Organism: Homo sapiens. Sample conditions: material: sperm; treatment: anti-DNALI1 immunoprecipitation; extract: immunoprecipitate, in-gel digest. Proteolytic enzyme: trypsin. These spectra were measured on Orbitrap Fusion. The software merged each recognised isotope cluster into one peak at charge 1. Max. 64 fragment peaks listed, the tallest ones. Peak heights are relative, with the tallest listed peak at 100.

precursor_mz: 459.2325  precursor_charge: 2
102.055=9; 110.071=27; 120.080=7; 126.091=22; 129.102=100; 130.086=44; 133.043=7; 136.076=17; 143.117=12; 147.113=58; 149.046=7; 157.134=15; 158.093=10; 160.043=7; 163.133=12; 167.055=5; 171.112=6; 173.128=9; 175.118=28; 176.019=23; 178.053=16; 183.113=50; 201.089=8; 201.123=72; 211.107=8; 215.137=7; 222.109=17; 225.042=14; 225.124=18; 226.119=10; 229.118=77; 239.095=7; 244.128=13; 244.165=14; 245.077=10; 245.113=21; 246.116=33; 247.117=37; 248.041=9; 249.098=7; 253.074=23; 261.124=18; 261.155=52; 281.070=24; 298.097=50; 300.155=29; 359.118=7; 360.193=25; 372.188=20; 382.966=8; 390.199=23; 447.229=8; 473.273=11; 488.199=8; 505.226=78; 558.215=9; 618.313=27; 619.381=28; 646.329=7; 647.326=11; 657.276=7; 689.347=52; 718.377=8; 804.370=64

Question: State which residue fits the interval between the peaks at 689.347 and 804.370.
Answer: The gap amounts to 115.023; the matching residue is aspartate (D) at residue mass 115.027.

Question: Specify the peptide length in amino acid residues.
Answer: 8 residues in total.

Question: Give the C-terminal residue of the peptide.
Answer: Lysine, symbol K.

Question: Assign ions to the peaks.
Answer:
147.113: y1
261.155: y2
390.199: y3
505.226: y4
618.313: y5
689.347: y6
804.370: y7
229.118: b2
300.155: b3
129.102: y1-H2O
130.086: y1-NH3
244.128: y2-NH3
372.188: y3-H2O
488.199: y4-NH3
211.107: b2-H2O
201.123: a2
245.077: internal N[Deamidated]E
359.118: internal N[Deamidated]EN
102.055: Imm-E

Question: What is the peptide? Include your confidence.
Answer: IDALN[Deamidated]ENK, probability 0.99

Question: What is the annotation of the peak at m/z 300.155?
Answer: The peak at m/z 300.155 is assigned to b3, which represents the first 3 residues (IDA), charge 1+.

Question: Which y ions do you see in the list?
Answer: y1, y2, y3, y4, y5, y6 and y7.

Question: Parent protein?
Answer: Beta-lactoglobulin (LGB, P02754, Bos taurus), residues 100 to 107.